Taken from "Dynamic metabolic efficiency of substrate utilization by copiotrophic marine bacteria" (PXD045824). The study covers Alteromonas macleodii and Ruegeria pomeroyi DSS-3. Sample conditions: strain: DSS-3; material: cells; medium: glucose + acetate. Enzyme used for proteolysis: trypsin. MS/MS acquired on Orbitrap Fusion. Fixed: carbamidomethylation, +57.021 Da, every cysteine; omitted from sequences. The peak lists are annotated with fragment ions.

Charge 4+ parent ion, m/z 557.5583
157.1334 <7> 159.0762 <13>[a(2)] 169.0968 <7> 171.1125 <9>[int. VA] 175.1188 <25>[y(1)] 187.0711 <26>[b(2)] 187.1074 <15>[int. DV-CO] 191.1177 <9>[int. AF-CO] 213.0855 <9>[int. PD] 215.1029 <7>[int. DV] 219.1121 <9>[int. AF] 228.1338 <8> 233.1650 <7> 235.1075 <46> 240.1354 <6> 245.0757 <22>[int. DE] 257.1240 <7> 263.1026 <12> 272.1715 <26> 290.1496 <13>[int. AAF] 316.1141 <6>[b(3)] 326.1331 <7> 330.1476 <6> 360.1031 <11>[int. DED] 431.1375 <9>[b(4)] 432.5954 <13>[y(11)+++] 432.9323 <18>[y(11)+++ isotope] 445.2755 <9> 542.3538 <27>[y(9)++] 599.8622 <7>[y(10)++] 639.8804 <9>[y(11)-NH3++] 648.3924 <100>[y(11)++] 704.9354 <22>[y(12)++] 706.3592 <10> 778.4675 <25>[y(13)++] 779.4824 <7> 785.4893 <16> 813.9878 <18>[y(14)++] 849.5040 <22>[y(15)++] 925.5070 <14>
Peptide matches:
- ADEDVAAFLPDLKEVVALRR (secure, 99%)
Mods: none
Calculated monoisotopic mass: 2226.2008 Da
Share of listed intensity explained: 69%
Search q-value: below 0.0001
Source protein: Metal-dependent carboxypeptidase (SPO2053, Q5LRS2)
Neutral mass: 2226.204 Da